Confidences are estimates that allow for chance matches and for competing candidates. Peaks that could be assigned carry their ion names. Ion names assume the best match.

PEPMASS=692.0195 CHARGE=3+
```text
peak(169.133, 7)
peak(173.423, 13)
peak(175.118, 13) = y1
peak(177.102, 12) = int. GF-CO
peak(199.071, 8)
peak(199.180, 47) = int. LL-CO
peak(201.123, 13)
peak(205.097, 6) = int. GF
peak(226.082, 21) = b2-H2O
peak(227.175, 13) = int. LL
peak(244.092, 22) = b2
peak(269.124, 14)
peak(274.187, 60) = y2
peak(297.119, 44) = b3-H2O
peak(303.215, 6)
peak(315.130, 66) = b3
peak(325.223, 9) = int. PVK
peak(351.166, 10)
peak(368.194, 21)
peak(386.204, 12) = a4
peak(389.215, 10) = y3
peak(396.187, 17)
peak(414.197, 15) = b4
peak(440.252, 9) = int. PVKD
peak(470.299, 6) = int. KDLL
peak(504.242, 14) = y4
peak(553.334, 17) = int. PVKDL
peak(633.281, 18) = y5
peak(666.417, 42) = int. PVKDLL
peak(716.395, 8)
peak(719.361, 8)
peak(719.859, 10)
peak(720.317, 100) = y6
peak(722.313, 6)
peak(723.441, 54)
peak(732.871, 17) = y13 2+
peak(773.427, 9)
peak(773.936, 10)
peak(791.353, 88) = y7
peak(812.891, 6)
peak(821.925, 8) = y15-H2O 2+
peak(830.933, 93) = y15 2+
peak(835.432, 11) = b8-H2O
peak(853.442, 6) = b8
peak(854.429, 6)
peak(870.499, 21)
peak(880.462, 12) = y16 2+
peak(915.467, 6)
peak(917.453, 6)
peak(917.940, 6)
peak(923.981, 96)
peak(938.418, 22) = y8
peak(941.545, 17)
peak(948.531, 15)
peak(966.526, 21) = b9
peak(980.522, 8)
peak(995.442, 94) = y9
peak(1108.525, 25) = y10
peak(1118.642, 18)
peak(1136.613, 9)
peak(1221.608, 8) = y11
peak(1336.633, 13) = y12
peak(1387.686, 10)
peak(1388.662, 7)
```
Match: ENAVPVKDLLGFASEDDVR - 0.99
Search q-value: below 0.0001
Residues whose order the peaks leave open: E1-N2, P5-V6

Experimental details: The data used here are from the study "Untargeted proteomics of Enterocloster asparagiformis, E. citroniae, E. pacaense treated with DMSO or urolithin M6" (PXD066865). Anaerobic cultures treated 4 h with 50 µM urolithin M6 or DMSO; cells pelleted, PBS-washed, sonicated in Tris/NaCl lysis buffer with protease inhibitors; soluble proteins analysed by untargeted LC-MS/MS on an Orbitrap Fusion. Experimental condition: material: cell lysate; treatment: vehicle (DMSO); time: 4 h. Proteins were proteolysed with trypsin. Acquisition was done on Orbitrap Fusion.